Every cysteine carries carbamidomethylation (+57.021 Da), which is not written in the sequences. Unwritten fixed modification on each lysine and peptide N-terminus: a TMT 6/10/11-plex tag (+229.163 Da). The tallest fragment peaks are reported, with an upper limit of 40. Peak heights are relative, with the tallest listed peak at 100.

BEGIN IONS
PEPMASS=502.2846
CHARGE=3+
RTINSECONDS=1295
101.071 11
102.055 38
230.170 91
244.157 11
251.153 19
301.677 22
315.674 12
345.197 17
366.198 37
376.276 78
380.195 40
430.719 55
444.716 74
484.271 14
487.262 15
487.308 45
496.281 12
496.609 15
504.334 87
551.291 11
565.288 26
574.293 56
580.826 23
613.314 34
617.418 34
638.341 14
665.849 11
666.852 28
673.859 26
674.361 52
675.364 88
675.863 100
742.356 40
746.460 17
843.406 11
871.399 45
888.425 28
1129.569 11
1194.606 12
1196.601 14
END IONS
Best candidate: DREEEIQK
ID confidence: secure, 99%
Also possible: none
Theoretical neutral mass: 1503.8299 Da
Precursor mass error: +1.4 ppm
Bonds covered: 7 of 7
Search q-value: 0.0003
Protein: Golgin subfamily A member 5 (Golga5, Q3ZU82)
Protein positions: 559-566
Order taken from the database: none
Ion assignments:
230.170 intact tag
504.334 y(2)
376.276 y(1)
444.716 b(5)^2
871.399 b(5)-17
487.308 y(2)-17
742.356 b(4)-17
380.195 b(4)^2
102.055 imm E
617.418 y(3)
613.314 b(3)-17
888.425 b(5)
565.288 b(7)^2
580.826 y(7)^2
251.153 b(2)^2
746.460 y(4)
345.197 b(1)
496.609 prec-17^3
484.271 b(2)-17
496.281 prec-18^3
315.674 b(3)^2
101.071 imm Q
244.157 y(2)-17^2
1129.569 b(7)

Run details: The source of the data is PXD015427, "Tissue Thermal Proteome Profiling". Organism of origin: Rattus norvegicus. Proteolysis was carried out with trypsin. Acquisition details: instrument Q Exactive, fragmentation HCD.